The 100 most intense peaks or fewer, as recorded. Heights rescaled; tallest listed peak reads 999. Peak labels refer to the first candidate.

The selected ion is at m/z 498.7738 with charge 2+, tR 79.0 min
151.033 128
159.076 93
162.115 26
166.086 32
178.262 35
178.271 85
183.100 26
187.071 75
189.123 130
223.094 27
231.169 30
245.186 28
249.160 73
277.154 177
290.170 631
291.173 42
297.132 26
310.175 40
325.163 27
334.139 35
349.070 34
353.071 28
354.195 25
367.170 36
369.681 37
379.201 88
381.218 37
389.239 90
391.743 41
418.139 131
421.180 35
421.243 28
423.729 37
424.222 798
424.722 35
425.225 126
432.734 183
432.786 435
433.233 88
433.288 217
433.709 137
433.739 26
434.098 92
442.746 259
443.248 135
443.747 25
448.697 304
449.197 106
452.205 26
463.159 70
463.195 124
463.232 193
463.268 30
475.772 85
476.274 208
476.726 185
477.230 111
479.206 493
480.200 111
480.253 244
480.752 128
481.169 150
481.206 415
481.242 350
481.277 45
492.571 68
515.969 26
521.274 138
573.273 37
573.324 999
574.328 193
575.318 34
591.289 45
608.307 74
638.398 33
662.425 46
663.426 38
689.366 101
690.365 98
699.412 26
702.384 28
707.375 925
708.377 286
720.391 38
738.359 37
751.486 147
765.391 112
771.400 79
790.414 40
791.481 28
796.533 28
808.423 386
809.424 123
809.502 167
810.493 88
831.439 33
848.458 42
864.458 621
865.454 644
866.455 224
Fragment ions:
189.123 → y2+
290.170 → y3+
389.239 → y4+
476.274 → y5+
573.324 → y6+
720.391 → y7+
277.154 → b2+
424.222 → b3+
521.274 → b4+
608.307 → b5+
707.375 → b6+
808.423 → b7+
702.384 → y7-H2O+
689.366 → b6-H2O+
790.414 → b7-H2O+
249.160 → a2+
159.076 → int TG
291.173 → y3+ 13C
425.225 → b3+ 13C
574.328 → y6+ 13C
708.377 → b6+ 13C
809.424 → b7+ 13C
Plausible peptides:
1. IYFPSVTGI, confident
Theoretical neutral mass: 995.5328 Da
Intensity explained: 40%
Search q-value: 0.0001
Precursor neutral mass: 995.533 Da

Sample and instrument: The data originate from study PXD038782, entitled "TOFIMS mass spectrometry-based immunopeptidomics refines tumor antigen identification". The sample originates from Homo sapiens. Recorded for this sample: extract: HLA ligand immunoaffinity purification; method: Orbitrap Fusion Lumos DDA. A protease was not used on the sample before the peptides were measured. Frag. method: CID.